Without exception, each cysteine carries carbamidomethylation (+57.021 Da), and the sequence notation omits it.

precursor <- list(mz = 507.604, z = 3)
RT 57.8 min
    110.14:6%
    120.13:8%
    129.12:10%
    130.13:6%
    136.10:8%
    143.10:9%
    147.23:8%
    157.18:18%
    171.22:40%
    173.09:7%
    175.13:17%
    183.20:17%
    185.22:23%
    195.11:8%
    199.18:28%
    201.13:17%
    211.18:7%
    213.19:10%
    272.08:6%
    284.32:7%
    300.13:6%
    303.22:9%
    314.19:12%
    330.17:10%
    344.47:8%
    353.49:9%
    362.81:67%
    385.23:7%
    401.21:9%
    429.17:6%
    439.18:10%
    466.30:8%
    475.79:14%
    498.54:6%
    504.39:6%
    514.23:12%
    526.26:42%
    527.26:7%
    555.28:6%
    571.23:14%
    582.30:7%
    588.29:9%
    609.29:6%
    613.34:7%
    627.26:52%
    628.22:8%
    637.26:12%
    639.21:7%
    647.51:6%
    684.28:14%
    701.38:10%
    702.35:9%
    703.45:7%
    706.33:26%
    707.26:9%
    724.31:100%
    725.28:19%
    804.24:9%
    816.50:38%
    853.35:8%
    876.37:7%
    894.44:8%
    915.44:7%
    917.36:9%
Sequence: LAAEELGLPTSTYR (prob. 0.99)
Formula: C67H109N17O23
Calculated mass: 1519.7882 Da
Bond coverage: 8 of 13
Observed mass: 1519.790 Da
What each peak is:
  724.31 y6
  362.81 y6++
  627.26 y5 or b6
  526.26 y4
  706.33 y6-H2O
  185.22 b2
  725.28 y6 13C
  175.13 y1
  684.28 b7
  514.23 b5
  314.19 y5++ or b6++
  439.18 y3
  894.44 y8 or b9
  136.10 imm. Y
  527.26 y4 13C
  385.23 b4
  504.39 y9++

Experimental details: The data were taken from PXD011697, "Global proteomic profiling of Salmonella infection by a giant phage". Sample from Salmonella phage SPN3US. Sample conditions: material: cells; medium: M9CA medium with glucose. Enzymatic digestion was performed using trypsin. These spectra were measured on Orbitrap Fusion Lumos. Low-resolution MS/MS; allow 0.5 m/z on fragment masses.